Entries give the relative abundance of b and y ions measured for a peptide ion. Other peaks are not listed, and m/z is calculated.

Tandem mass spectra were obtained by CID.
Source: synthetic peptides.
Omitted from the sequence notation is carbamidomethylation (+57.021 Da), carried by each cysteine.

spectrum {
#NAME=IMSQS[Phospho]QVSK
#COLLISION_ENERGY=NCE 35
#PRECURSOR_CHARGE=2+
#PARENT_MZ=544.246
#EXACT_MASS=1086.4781
|| Product m/z || Rel. Int. || assignment ||
|| 843.3608 || 9999 || y(7) ||
|| 245.1318 || 2700 || b(2) ||
|| 422.1840 || 1500 || y(7)^2 ||
|| 487.7043 || 1500 || y(8)^2 ||
|| 234.1448 || 1100 || y(2) ||
|| 756.3287 || 1000 || y(6) ||
|| 628.2702 || 900 || y(5) ||
|| 854.3478 || 800 || b(7) ||
|| 461.2718 || 700 || y(4) ||
|| 333.2133 || 600 || y(3) ||
|| 332.1638 || 500 || b(3) ||
|| 460.2224 || 500 || b(4) ||
|| 974.4012 || 500 || y(8) ||
|| 941.3798 || 400 || b(8) ||
|| 627.2208 || 200 || b(5) ||
|| 314.6387 || 100 || y(5)^2 ||
}

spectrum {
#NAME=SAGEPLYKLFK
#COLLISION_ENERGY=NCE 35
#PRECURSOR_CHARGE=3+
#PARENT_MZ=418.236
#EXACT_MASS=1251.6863
|| Product m/z || Rel. Int. || assignment ||
|| 547.8159 || 9999 || y(9)^2 ||
|| 454.7838 || 1000 || y(7)^2 ||
|| 159.0764 || 700 || b(2) ||
|| 583.3344 || 300 || y(10)^2 ||
}

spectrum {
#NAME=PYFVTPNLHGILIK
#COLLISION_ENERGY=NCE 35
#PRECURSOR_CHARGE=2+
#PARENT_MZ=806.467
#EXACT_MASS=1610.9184
|| Product m/z || Rel. Int. || assignment ||
|| 1004.6251 || 9999 || y(9) ||
|| 1105.6729 || 5600 || y(10) ||
|| 676.8717 || 2700 || b(12)^2 ||
|| 408.1918 || 2500 || b(3) ||
|| 1204.7412 || 2300 || y(11) ||
|| 608.3079 || 2099 || b(5) ||
|| 676.4084 || 1800 || y(12)^2 ||
|| 507.2602 || 1400 || b(4) ||
|| 261.1234 || 1300 || b(2) ||
|| 502.8162 || 1300 || y(9)^2 ||
|| 1351.8097 || 1100 || y(12) ||
|| 1352.7361 || 1000 || b(12) ||
|| 733.4138 || 900 || b(13)^2 ||
|| 543.3865 || 800 || y(5) ||
|| 1239.6521 || 800 || b(11) ||
|| 757.9401 || 700 || y(13)^2 ||
|| 1069.5465 || 700 || b(9) ||
|| 680.4454 || 600 || y(6) ||
|| 553.3400 || 500 || y(10)^2 ||
|| 1465.8202 || 500 || b(13) ||
|| 907.5724 || 400 || y(8) ||
|| 373.2809 || 300 || y(3) ||
|| 563.7877 || 300 || b(10)^2 ||
|| 620.3297 || 300 || b(11)^2 ||
|| 932.4876 || 300 || b(8) ||
|| 260.1969 || 200 || y(2) ||
|| 486.3650 || 200 || y(4) ||
|| 535.2769 || 200 || b(9)^2 ||
|| 602.8743 || 200 || y(11)^2 ||
|| 705.3607 || 200 || b(6) ||
|| 793.5294 || 200 || y(7) ||
}